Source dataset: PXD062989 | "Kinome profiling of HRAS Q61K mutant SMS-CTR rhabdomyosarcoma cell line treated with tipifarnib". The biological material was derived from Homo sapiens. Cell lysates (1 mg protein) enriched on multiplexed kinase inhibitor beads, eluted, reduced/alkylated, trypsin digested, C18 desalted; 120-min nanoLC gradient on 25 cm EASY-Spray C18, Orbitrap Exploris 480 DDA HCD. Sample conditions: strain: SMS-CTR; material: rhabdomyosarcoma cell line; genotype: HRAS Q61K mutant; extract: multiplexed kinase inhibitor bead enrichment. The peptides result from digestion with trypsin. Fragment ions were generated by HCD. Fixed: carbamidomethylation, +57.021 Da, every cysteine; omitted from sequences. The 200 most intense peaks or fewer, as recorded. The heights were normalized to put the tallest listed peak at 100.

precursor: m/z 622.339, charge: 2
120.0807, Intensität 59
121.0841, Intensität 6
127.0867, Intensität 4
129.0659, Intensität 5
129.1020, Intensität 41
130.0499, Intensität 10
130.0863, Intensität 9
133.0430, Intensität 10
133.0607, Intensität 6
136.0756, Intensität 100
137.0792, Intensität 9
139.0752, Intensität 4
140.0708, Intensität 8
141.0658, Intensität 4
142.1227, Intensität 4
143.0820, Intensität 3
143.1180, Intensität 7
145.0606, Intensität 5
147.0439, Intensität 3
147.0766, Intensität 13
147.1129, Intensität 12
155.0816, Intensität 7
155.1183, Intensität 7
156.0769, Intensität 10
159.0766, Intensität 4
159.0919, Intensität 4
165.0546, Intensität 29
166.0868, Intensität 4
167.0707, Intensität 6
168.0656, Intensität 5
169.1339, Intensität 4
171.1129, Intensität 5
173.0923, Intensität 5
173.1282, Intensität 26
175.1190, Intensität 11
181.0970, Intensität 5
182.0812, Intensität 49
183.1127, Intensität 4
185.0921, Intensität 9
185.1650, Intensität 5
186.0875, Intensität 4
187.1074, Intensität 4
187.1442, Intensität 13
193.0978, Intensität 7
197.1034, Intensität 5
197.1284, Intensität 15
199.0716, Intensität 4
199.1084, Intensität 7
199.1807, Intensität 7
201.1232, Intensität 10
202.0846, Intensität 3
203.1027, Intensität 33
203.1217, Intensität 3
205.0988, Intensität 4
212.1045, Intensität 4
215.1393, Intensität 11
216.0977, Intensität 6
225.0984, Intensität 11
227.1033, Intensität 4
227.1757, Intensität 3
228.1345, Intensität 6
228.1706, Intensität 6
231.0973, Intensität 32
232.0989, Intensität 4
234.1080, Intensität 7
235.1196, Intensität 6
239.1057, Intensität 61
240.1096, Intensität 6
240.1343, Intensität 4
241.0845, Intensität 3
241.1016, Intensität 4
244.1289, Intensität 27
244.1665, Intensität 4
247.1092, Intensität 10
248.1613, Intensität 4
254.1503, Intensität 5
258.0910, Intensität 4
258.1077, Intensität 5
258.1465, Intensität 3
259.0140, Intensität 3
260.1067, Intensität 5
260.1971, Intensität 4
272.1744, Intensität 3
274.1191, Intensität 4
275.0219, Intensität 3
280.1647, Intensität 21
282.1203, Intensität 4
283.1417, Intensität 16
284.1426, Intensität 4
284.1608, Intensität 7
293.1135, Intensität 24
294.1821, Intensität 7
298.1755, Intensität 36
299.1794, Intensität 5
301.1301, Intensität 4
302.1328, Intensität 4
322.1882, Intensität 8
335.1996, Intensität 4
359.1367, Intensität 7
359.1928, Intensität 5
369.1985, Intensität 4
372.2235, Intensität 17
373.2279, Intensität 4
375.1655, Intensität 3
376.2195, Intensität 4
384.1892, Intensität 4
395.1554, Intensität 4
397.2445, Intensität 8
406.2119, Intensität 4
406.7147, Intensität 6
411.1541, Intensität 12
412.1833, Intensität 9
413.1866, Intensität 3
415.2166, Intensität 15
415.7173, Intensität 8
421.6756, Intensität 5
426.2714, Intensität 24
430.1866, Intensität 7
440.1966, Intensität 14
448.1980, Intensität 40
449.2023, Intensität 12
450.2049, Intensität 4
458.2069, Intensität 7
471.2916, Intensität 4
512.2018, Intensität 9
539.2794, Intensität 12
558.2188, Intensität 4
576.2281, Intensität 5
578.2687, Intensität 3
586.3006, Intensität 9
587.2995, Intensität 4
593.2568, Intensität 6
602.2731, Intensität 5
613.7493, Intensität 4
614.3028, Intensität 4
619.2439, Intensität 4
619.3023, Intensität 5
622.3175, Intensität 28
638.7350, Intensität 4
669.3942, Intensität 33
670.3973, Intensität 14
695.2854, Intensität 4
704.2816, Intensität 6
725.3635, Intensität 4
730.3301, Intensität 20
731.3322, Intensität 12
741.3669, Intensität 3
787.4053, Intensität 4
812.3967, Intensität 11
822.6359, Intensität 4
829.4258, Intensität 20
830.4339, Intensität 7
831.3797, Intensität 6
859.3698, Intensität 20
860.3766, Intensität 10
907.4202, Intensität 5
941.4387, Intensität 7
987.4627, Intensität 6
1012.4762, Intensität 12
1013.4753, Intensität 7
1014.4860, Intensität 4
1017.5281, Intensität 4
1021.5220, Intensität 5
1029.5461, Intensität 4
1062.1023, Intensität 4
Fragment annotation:
147.0766	y1+ +Q
244.1289	y2+ +P
372.2235	y3+ +K
471.2916	y4+ +V
669.3942	y6+ +PT
335.1996	y6++
829.4258	y7+ +C
415.2166	y7++
1029.5461	y9+ +TV
215.1393	b2+ +LT
129.0659	y1-H2O+
130.0499	y1-NH3+
227.1033	y2-NH3+
812.3967	y7-NH3+
406.2119	y7-H2O++
197.1284	b2-H2O+
298.1755	b3-H2O+
397.2445	b4-H2O+
187.1442	a2+
133.0430	Imm-C(cam)
299.1794	b3-H2O+ isotope
373.2279	y3+ isotope
415.7173	y7++ isotope
670.3973	y6+ isotope
830.4339	y7+ isotope
Interpretation: LTTVCPTVKPQ
P(correct): 99%
Modified residues: only the fixed ones
Elemental formula: C54H94N14O17S
Explained intensity: 19%
Backbone bonds with an ion: 7 of 10
Organism: Homo sapiens
Cleavage: one end was not made by the enzyme
Residues whose order the peaks leave open: L1-T2, T3-V4, P6-T7